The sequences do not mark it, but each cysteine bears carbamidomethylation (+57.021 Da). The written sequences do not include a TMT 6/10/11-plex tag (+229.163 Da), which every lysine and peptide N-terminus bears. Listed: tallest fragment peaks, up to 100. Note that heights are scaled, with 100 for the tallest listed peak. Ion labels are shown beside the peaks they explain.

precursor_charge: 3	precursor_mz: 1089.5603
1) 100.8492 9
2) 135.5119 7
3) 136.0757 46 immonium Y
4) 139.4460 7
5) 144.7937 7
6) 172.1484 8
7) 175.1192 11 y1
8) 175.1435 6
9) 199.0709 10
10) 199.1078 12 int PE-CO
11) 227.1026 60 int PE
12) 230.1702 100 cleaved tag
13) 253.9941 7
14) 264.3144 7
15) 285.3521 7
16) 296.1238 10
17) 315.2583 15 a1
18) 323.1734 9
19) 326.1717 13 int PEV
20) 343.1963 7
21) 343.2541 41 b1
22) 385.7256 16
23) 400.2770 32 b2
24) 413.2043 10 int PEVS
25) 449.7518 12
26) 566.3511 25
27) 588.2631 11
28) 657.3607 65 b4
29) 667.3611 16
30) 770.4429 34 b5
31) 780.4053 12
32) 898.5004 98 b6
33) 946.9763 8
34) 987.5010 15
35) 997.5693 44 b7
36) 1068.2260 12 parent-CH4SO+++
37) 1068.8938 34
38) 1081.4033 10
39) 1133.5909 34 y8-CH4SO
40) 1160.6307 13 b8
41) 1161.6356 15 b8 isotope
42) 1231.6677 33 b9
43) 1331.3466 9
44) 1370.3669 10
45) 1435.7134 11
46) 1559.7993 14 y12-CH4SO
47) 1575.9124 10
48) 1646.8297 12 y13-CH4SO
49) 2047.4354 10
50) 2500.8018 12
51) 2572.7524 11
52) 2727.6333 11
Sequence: LGPCLQVYAPEVSPESIM[+15.9949]ECATGKR
Probability correct: 90%
PTMs: oxidation on M18
Molecular formula: C135[13C]8H234N34[15N]2O44S3
Theoretical neutral mass: 3265.6551 Da
Explained intensity: 68%
Bond coverage: 9 of 24
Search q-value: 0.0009
Source protein: Gamma-interferon-inducible lysosomal thiol reductase (Ifi30, Q9ESY9)
Position in protein: 156-180
Observed mass: 3265.659 Da
Stretches of unproven order: P3-C4, P10-K24

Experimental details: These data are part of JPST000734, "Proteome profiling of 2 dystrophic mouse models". Sample organism: Mus musculus. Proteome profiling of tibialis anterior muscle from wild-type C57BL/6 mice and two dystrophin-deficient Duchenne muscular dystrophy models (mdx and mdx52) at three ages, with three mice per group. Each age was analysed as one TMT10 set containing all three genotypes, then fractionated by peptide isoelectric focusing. Conditions of this sample: strain: C57BL/6 background; material: tibialis anterior muscle; health: mixed: healthy and Duchenne muscular dystrophy models; multiplexed genotypes: wild type, mdx, mdx52 (3 mice each); fraction: IEF fraction 72. Protease used: trypsin. These are HCD spectra acquired on Q Exactive.